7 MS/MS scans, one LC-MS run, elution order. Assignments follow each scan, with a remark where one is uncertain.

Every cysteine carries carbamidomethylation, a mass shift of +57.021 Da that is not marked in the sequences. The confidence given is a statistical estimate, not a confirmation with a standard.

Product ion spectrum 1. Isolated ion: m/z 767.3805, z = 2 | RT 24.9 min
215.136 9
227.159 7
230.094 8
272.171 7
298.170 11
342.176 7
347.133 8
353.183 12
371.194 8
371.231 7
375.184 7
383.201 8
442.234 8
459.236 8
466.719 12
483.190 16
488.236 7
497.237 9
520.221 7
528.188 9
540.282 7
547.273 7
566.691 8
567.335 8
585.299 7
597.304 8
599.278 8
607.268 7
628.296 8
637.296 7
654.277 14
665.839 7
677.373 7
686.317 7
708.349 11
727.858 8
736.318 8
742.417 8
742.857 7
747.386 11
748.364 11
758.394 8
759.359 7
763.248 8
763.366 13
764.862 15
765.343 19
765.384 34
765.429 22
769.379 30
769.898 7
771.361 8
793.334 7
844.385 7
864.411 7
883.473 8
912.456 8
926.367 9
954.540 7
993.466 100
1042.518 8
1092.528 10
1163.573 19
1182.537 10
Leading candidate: EIQAVPEDEGYRK
Estimated confidence: 60%
Alternatives: other (prob. 40%)
Measured neutral mass: 1532.746 Da
Annotated peaks:
353.183	b3-H2O
371.194	b3
375.184	y6-H2O^2
442.234	b4
488.236	y8-H2O^2
497.237	y8^2
864.411	b8-H2O
993.466	y8
1092.528	y9
1163.573	y10

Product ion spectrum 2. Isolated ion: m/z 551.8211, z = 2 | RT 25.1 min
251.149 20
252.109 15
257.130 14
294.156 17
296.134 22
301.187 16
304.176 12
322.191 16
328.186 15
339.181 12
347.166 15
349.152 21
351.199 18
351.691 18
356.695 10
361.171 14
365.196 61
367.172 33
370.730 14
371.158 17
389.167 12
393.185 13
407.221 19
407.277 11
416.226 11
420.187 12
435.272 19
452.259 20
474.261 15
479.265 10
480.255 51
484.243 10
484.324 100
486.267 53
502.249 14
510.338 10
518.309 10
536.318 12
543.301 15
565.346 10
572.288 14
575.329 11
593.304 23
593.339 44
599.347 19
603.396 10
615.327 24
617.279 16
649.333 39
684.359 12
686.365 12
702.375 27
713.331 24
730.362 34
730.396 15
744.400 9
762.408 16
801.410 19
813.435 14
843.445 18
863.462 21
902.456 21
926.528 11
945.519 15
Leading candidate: LDLHNHILK
Estimated confidence: 35%
Alternatives: other (prob. 65%)
Measured neutral mass: 1101.628 Da
Annotated peaks:
479.265	b4
510.338	y4
593.304	b5
713.331	b6-NH3
730.362	b6
843.445	b7
Probably co-isolated: VTTSDDPVIR (2+), giving y4 484.324, y5 599.347, y7 801.410, y8 902.456

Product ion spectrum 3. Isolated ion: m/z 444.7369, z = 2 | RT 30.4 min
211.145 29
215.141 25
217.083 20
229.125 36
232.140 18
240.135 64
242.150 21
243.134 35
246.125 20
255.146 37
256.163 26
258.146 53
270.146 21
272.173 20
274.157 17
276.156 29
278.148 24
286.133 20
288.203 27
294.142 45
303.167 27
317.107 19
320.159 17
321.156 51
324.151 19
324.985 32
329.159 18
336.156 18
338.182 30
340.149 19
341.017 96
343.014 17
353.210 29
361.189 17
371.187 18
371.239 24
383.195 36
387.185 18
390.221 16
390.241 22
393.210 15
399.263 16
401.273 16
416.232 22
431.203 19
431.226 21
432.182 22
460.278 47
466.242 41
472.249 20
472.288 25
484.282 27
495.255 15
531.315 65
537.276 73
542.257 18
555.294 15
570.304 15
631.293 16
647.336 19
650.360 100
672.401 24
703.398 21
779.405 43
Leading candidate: no reliable match
Measured neutral mass: 887.459 Da

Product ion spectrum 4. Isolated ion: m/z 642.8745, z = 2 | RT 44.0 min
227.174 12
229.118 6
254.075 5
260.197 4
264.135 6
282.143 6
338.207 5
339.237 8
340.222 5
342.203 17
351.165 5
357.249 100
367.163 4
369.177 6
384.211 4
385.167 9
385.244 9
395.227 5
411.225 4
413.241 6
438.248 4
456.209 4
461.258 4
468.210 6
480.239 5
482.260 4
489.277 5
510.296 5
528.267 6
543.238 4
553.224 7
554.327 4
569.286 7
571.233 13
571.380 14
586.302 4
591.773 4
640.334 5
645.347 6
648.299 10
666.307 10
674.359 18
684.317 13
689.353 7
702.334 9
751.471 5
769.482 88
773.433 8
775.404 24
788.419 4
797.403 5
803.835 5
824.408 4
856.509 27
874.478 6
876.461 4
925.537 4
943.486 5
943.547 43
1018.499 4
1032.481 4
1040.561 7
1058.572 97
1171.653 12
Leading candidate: IEVEVEVNLLK
Estimated confidence: 30%
Alternatives: other (prob. 70%)
Measured neutral mass: 1283.734 Da
Annotated peaks:
260.197	y2
342.203	b3
925.537	y8-H2O
943.547	y8
1171.653	y10

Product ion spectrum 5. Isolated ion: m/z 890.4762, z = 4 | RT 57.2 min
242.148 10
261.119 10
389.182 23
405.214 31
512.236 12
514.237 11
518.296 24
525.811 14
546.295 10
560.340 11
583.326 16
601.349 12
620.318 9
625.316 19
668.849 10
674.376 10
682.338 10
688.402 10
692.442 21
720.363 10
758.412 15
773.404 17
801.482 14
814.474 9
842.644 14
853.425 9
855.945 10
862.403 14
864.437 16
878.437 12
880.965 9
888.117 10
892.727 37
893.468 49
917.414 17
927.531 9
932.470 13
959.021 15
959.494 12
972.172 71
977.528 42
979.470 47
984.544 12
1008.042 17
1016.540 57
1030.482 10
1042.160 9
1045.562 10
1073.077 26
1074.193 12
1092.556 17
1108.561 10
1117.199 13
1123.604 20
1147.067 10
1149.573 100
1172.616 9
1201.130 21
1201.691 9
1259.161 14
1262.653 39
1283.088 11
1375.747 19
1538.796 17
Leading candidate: no confident match
Measured neutral mass: 3557.876 Da
Seems to contain ions of: LQYLLGIDDSTATTLR (2+), giving b2 242.148, b3 405.214, b4 518.296, b6 688.402, b7 801.482, y8 864.437, y9 979.470, y10 1092.556, y11 1149.573, y12 1262.653, y13 1375.747, y14 1538.796

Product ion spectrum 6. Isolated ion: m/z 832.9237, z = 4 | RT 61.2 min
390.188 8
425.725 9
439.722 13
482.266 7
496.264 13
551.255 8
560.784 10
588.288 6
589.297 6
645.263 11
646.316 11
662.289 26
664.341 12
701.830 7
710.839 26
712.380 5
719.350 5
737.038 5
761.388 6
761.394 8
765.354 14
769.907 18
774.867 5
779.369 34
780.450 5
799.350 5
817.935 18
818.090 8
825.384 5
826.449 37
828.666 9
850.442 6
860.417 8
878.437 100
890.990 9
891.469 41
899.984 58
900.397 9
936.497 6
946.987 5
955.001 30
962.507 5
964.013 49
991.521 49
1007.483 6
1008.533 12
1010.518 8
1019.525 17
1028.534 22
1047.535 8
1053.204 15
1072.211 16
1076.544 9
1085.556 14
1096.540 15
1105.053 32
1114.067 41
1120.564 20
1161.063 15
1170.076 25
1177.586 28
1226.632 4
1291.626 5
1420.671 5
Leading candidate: unidentified
Measured neutral mass: 3327.666 Da

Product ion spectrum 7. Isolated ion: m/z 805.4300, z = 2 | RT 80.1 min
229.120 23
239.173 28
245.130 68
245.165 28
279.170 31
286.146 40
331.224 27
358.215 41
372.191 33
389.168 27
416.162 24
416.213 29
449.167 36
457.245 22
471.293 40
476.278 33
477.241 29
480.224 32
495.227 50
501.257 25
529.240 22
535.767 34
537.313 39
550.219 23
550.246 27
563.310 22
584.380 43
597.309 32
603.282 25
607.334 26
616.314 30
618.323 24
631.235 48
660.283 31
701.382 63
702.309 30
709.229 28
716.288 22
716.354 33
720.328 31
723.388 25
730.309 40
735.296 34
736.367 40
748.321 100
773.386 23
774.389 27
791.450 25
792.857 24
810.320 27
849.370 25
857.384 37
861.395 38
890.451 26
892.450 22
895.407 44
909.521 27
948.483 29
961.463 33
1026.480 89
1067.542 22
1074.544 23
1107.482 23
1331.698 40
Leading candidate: ILPFIPSTEM[+15.9949]SVFL
Estimated confidence: 55%
Alternatives: other (prob. 45%)
Measured neutral mass: 1608.845 Da
Annotated peaks:
279.170	y2
471.293	b4
584.380	b5
1026.480	y9
1331.698	b12

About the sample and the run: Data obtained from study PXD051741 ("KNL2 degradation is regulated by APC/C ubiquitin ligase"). Biological source: Arabidopsis thaliana. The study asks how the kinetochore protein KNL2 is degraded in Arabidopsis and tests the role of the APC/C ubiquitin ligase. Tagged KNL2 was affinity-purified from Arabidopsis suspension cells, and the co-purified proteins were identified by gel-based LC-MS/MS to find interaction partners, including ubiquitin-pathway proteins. Experimental condition: extract: IgG bead affinity purification, in-gel tryptic digest. For digestion, trypsin was used. Recorded on maXis.